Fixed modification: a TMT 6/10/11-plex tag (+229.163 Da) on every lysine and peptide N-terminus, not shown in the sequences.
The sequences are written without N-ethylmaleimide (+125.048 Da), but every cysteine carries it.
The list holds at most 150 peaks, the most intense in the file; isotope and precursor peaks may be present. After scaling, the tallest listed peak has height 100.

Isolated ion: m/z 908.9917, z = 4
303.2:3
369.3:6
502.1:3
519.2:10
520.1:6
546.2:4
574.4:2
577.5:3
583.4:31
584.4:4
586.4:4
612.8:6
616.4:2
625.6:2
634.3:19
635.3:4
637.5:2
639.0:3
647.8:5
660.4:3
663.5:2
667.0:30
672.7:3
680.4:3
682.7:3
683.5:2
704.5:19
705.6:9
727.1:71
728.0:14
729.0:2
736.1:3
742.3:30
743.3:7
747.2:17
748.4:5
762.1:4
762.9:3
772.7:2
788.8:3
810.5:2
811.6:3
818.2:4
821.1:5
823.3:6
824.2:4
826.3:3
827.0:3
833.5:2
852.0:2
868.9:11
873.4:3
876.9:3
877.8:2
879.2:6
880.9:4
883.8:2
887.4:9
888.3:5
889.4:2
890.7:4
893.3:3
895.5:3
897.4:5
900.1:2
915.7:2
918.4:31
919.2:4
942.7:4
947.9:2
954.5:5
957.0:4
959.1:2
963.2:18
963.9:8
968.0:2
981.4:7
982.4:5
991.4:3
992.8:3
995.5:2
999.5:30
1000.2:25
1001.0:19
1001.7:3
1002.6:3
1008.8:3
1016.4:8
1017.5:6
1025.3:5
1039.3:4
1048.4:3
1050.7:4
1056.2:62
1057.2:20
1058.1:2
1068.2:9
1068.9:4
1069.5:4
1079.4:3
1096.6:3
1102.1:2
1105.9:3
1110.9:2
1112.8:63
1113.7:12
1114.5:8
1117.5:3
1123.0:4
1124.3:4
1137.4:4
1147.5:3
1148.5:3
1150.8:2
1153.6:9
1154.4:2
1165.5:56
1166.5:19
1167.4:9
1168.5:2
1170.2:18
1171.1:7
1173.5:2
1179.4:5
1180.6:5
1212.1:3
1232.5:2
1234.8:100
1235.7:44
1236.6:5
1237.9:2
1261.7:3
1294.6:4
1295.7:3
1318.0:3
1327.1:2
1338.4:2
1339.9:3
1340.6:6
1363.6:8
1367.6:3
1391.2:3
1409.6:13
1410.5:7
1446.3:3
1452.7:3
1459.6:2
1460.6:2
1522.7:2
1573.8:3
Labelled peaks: 303.2 y2 | 519.2 y4 | 634.3 y5 | 747.2 y6 | 981.4 y8 | 1165.5 y10 | 583.4 y10²⁺ | 1294.6 y11 | 1409.6 y12 | 1522.7 y13 | 727.1 b9²⁺ | 868.9 b12²⁺ | 918.4 b13²⁺ | 999.5 b14²⁺ | 1056.2 b15²⁺ | 1112.8 b16²⁺ | 1170.2 b17²⁺ | 1234.8 b18²⁺ | 1147.5 y10-H2O | 635.3 y5 M+1 | 748.4 y6 M+1 | 982.4 y8 M+1 | 1166.5 y10 M+1 | 1295.7 y11 M+1 | 1410.5 y12 M+1
Peptide: VALALCLGKPADVYLIDEPSAYLDSEQR, secure
Precursor mass error: +4.5 ppm
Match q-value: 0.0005
Source protein: ATP-binding cassette sub-family E member 1 (Abce1, P61222)
Position in protein: 470-497
Protein's organism: Mus musculus
Observed mass: 3631.938 Da

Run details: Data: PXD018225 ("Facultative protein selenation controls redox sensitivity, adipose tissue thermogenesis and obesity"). The sample was prepared from Mus musculus. Proteolytic enzyme: trypsin. MS/MS on LTQ Orbitrap Velos, fragmentation by CID. Fragment masses are of low resolution, good to about 0.5 m/z.